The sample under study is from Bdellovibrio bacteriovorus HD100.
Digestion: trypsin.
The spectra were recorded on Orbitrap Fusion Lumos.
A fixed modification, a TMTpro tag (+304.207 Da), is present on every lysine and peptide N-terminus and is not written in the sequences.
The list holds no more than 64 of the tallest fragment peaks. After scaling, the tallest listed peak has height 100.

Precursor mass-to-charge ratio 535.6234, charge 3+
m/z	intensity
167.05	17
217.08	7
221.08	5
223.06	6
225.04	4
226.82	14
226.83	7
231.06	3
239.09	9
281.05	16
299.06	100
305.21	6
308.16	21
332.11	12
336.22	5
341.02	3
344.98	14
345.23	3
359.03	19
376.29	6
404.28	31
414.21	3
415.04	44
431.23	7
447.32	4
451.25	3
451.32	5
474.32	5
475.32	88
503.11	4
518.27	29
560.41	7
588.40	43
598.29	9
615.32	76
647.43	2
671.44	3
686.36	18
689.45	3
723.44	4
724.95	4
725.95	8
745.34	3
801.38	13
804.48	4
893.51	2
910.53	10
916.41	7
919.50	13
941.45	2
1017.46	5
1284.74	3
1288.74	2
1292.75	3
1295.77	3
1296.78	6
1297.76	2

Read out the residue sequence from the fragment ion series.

The neutral mass calculated from the precursor m/z 535.6234 and charge 3+ is 1603.848 Da.

With water plus a proton (19.018) as the starting point, the y ladder from the C-terminus reads:
y(n) 431.23: +412.21 = a gap, not read here
y(n) 518.27: +87.04 = S
y(n) 615.32: +97.05 = P
y(n) 686.36: +71.04 = A
y(n) 801.38: +115.02 = D
y(n) 916.41: +115.03 = D
y(n) 1017.46: +101.05 = T
From the last y ion to the whole peptide (MH+): 587.40 = a gap, not read here

b series (read from the N-terminus; start 1.007, a proton):
b1 404.28: +403.27 = V with the terminal +304.21
b2 475.32: +71.04 = A
b3 588.40: +113.08 = L/I
b4 689.45: +101.05 = T
b5 804.48: +115.03 = D
b6 919.50: +115.02 = D

Combined: VALTDDAPS(412.21 Da). These steps give only the mass of each gap. Leu and Ile weigh the same, so both are written L.

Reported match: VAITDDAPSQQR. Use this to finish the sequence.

The gap of 412.21 is QQR, calculated 412.218.
Total: 1603.849 Da calculated, 1603.848 Da from the precursor.

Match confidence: 99%
Ion assignments:
- 217.08: int. TD
- 231.06: int. DD
- 305.21: intact tag
- 308.16: y5++
- 332.11: int. TDD
- 376.29: a1
- 404.28: b1
- 414.21: y3-NH3
- 431.23: y3
- 447.32: a2
- 475.32: b2
- 518.27: y4
- 560.41: a3
- 588.40: b3
- 598.29: y5-NH3
- 615.32: y5
- 671.44: b4-H2O
- 686.36: y6
- 689.45: b4
- 801.38: y7
- 804.48: b5
- 916.41: y8
- 919.50: b6
- 1017.46: y9